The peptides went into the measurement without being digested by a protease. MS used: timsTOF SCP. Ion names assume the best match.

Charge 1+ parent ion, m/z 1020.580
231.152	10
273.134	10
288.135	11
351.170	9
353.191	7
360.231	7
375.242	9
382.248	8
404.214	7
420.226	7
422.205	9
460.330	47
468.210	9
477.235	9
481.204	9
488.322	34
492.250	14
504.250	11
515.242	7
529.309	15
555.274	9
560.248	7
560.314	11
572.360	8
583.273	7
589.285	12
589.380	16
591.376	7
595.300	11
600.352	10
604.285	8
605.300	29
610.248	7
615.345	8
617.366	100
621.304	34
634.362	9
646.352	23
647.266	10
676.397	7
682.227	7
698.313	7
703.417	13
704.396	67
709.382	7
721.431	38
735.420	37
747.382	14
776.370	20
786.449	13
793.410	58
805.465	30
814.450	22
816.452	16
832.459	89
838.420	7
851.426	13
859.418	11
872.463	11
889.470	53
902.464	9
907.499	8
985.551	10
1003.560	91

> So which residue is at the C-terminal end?
L/I, leucine or isoleucine.

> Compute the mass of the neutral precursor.
1019.573 Da, i.e. (m/z − 1.00728) × 1.

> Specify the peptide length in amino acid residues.
The peptide is 9 residues long.

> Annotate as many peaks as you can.
y4+ at 404.214 | y6+ +LE at 646.352 | y7+ +F at 793.410 | b3+ +KVF at 375.242 | b4+ +L at 488.322 | b5+ +E at 617.366 | b6+ +S at 704.396 | b7+ +Q at 832.459 | b8+ +G at 889.470 | y5-H2O+ at 515.242 | y7-NH3+ at 776.370 | b7-H2O+ at 814.450 | b8-NH3+ at 872.463 | a4+ at 460.330 | a5+ at 589.380 | a6+ at 676.397 | prec-NH3+ at 1003.560 | internal VFL at 360.231 | internal FLES at 477.235

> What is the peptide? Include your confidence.
KVFLESQGI
How sure: 99%

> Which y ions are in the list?
y4, y6 and y7.

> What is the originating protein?
Carboxypeptidase A2 (CPA2, P48052), residues 78 to 86.

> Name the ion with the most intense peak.
m/z 617.366 is b5+: the first 5 residues (KVFLE), charge 1+.

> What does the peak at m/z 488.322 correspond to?
It is b4+ at m/z 488.322: the first 4 residues (KVFL), charge 1+.